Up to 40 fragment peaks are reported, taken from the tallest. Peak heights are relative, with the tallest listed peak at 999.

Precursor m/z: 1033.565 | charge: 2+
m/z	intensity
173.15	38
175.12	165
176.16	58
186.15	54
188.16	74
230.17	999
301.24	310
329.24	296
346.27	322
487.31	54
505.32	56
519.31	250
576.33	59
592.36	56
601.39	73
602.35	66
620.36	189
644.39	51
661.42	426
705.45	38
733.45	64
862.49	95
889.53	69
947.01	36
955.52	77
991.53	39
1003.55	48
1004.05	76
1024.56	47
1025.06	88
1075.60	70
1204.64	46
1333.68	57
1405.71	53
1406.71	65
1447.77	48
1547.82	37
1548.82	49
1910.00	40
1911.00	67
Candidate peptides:
1) [TMT6plex]-VW[Trp->Kynurenin]TIEEGELDK[TMT6plex]ER | 90%
Modified residues: a TMT 6/10/11-plex tag on the N-terminus, oxidation to kynurenine on W2 and a TMT 6/10/11-plex tag on K11 | Formula: C85[13C]8H150N20[15N]2O30 | Calculated monoisotopic mass: 2065.1097 Da | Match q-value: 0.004 | Protein match: Titin (Ttn, A2ASS6) | Observed mass: 2065.115 Da | Order taken from the database: G7-E8, L9-D10, K11-E12
What each peak is: y1 (175.12); cleaved tag (230.17); a1 (301.24); b1 (329.24); int(K[TMT6plex]E) (487.31); b2 (519.31); a3 (592.36); b3-H2O (602.35); b3 (620.36); y3-NH3 (644.39); y3 (661.42); a4 (705.45); b4 (733.45); b5 (862.49); y5 (889.53); b6 (991.53); parent-H2O^2 (1024.56); parent-NH3^2 (1025.06); y7 (1075.60); y8 (1204.64); y9 (1333.68); b10 (1405.71); b10 13C (1406.71); y11 (1547.82); y11 13C (1548.82)

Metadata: Sample source (organism): Mus musculus. Conditions of this sample: strain: C57BL/6 background; material: tibialis anterior muscle; health: mixed: healthy and Duchenne muscular dystrophy models; multiplexed genotypes: wild type, mdx, mdx52 (3 mice each); fraction: IEF fraction 37. The peptides result from digestion with trypsin. The instrument in this experiment was Q Exactive; ions were fragmented by HCD.